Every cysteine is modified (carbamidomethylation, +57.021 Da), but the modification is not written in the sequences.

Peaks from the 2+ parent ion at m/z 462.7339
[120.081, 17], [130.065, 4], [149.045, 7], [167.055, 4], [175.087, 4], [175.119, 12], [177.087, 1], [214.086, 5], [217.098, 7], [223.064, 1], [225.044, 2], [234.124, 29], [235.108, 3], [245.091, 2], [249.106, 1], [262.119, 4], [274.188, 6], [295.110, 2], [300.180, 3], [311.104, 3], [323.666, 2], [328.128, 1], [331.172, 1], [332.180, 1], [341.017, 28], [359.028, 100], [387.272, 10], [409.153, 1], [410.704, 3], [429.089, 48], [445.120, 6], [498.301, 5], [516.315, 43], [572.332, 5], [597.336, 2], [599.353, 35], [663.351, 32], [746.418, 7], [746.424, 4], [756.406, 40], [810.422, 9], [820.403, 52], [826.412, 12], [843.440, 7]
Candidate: NFM[Oxidation]ELVR
Match probability: 0.99
Modified residues: oxidation on M3; Calculated mass: 923.4535 Da; Precursor mass error: -0.3 ppm; Intensity explained: 38%; Neutral mass: 923.453 Da; Residues the ladder does not order: none
Assigned peaks: {"175.119": "y1", "274.188": "y2", "387.272": "y3", "516.315": "y4", "663.351": "y5", "332.180": "y5 2+", "810.422": "y6", "262.119": "b2", "409.153": "b3", "498.301": "y4-H2O", "599.353": "y5-CH4SO", "300.180": "y5-CH4SO 2+", "323.666": "y5-NH3 2+", "746.424": "y6-CH4SO", "245.091": "b2-NH3", "234.124": "a2", "120.081": "immonium F"}

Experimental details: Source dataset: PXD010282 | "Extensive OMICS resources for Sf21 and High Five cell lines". Organisms in this study: Spodoptera frugiperda and Trichoplusia ni. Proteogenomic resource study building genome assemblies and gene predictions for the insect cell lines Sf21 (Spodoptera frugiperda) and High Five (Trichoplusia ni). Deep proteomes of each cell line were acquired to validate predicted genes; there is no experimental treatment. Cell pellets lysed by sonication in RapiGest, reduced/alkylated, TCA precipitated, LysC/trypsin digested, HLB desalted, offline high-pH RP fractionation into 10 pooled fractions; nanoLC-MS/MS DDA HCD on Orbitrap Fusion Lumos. Sample conditions: strain: High Five; material: cells; extract: tryptic peptides, high pH reversed-phase prefractionated; method: MaxQuant Andromeda peak list, HCD FTMS. Enzyme: trypsin. Peaks come from MaxQuant's processed lists, in which most multiply charged fragments are given as 1+.